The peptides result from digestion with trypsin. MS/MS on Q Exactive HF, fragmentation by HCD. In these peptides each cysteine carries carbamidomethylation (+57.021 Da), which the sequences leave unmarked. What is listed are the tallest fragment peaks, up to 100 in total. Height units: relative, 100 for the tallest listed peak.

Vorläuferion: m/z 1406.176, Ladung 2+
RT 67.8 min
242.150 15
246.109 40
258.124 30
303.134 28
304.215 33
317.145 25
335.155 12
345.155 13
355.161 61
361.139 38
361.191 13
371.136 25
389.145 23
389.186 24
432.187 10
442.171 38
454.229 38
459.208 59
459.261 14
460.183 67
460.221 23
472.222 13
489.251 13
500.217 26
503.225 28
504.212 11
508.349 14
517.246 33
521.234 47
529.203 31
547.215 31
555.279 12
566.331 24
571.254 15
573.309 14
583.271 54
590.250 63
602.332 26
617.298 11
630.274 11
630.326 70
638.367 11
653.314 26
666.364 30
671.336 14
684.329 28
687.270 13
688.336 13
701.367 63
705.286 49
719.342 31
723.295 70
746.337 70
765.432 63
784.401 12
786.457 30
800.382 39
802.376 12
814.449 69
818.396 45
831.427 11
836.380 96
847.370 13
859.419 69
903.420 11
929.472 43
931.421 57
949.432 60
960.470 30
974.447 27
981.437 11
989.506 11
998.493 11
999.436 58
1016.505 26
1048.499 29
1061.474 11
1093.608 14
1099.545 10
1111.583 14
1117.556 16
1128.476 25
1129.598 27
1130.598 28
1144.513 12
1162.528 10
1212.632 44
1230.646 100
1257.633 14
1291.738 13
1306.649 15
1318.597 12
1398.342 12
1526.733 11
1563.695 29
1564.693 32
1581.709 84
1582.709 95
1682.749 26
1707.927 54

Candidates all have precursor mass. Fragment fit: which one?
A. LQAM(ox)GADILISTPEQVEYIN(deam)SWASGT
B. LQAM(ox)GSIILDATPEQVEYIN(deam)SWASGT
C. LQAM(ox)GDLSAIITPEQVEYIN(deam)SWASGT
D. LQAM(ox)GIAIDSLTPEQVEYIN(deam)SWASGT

D, peptide LQAM(ox)GIAIDSLTPEQVEYIN(deam)SWASGT. Compare the matched b and y ions: 14 for A, 13 for B, 15 for C and 18 for D.

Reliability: 0.95
Peaks accounted for:
  335.155 y(4)
  521.234 y(5)
  723.295 y(7)
  836.380 y(8)
  999.436 y(9)
  1128.476 y(10)
  1581.709 y(14)
  1682.749 y(15)
  242.150 b(2)
  460.221 b(4)
  517.246 b(5)
  630.326 b(6)
  701.367 b(7)
  814.449 b(8)
  929.472 b(9)
  1016.505 b(10)
  1129.598 b(11)
  1230.646 b(12)
  246.109 y(3)-H2O
  317.145 y(4)-H2O
  503.225 y(5)-H2O
  590.250 y(6)-H2O
  705.286 y(7)-H2O
  981.437 y(9)-H2O
  1563.695 y(14)-H2O
  1564.693 y(14)-NH3
  500.217 b(5)-NH3
  566.331 b(6)-CH4SO
  684.329 b(7)-NH3
  998.493 b(10)-H2O
  1111.583 b(11)-H2O
  1212.632 b(12)-H2O
  489.251 a(5)
  602.332 a(6)
  786.457 a(8)
  258.124 internal-WA
  345.155 internal-SWA
  355.161 internal-PEQ
  371.136 internal-N(deam)SW-H2O
  389.145 internal-N(deam)SW
  389.186 internal-AM(ox)GI
  432.187 internal-SWAS
  454.229 internal-PEQV
  460.183 internal-N(deam)SWA
  583.271 internal-PEQVE
  746.337 internal-PEQVEY
  1130.598 b(11) iso1
  1582.709 y(14) iso1